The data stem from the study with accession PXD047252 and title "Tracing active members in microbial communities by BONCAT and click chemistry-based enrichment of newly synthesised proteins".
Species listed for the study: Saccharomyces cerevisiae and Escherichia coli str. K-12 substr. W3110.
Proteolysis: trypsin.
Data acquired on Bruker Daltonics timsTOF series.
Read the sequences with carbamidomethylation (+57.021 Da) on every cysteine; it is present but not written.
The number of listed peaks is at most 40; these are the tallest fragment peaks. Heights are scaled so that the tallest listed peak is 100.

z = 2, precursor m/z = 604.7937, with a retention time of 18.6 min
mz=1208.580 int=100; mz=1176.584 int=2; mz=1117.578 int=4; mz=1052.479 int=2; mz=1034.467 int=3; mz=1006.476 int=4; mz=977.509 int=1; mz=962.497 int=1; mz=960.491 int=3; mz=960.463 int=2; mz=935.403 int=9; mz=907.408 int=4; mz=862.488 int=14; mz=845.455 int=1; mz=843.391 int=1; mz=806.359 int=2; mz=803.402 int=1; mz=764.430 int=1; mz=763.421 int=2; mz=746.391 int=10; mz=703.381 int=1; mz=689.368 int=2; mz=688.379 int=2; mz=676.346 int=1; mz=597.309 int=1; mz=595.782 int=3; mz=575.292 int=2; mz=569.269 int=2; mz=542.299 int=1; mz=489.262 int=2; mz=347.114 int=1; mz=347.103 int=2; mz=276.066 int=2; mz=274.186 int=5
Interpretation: ACDVGFREVR
Estimated probability: 99%
Alternatives: none close
Monoisotopic mass: 1207.5768 Da; Backbone bonds with an ion: 7 of 9; Taxon: Escherichia coli; Precursor neutral mass: 1207.573 Da; Specificity: one end was not made by the enzyme; Order taken from the database: G5-R7
Peak assignments: 274.186 [y2]; 347.103 [b3]; 489.262 [y8 2+]; 542.299 [y4-NH3]; 569.269 [y9 2+]; 595.782 [parent-H2O 2+]; 688.379 [y5-H2O]; 689.368 [y5-NH3]; 746.391 [y6-NH3]; 763.421 [y6]; 764.430 [y6 isotope]; 806.359 [b7]; 845.455 [y7-NH3]; 862.488 [y7]; 907.408 [a8]; 935.403 [b8]; 960.491 [y8-NH3]; 977.509 [y8]; 1006.476 [a9]; 1034.467 [b9]; 1208.580 [parent]